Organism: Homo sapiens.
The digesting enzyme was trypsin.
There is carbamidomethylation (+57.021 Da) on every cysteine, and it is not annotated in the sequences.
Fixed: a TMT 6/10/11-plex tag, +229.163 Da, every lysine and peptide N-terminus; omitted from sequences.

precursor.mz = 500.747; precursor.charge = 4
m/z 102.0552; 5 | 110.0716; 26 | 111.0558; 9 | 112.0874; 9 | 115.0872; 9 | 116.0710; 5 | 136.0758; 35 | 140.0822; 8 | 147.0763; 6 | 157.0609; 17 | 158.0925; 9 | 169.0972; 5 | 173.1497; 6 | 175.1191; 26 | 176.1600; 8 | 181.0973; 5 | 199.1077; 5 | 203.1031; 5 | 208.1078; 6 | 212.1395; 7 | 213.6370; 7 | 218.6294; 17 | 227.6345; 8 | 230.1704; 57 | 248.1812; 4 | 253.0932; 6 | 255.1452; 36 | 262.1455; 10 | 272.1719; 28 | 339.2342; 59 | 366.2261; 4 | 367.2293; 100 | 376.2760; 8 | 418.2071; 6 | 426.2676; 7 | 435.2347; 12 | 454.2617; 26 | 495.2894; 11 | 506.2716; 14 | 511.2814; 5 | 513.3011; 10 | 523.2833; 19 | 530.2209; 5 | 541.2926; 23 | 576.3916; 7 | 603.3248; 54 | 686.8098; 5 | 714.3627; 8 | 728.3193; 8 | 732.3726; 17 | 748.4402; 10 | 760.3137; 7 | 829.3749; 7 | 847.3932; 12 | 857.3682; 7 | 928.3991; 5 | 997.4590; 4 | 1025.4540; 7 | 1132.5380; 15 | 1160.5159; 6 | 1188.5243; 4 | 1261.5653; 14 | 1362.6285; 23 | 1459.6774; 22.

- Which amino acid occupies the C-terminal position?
  Arginine, symbol R.

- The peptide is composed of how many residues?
  It has 15 residues.

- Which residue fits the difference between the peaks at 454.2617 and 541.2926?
  A gap of 87.0309 fits serine (S), residue mass 87.0320.

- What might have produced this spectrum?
  * HSSPTEERDEPAYPR (almost certain)

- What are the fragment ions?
  102.0552 → immonium E
110.0716 → immonium H
112.0874 → immonium R-NH3
136.0758 → immonium Y
158.0925 → y1-NH3
169.0972 → int(PA)
175.1191 → y1
181.0973 → int(PT-H2O)
199.1077 → int(PT)
218.6294 → b2-H2O++
227.6345 → b2++
230.1704 → cleaved tag
255.1452 → y2-NH3
262.1455 → b3-H2O++
272.1719 → y2
339.2342 → a1
367.2293 → b1
418.2071 → y3-NH3
426.2676 → a2
435.2347 → y3
454.2617 → b2
506.2716 → y4
513.3011 → a3
523.2833 → b3-H2O
530.2209 → int(EERD)
541.2926 → b3
603.3248 → y5
714.3627 → y6-H2O
728.3193 → int(PTEERD)
732.3726 → y6
847.3932 → y7
1132.5380 → y9
1362.6285 → y11
1459.6774 → y12

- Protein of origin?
  Mitogen-activated protein kinase kinase kinase 4 (MAP3K4, Q9Y6R4), residues 1250 to 1264.

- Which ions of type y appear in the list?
  y1, y2, y3, y4, y5, y6, y7, y9, y11 and y12.

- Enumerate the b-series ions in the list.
  b1, b2 and b3.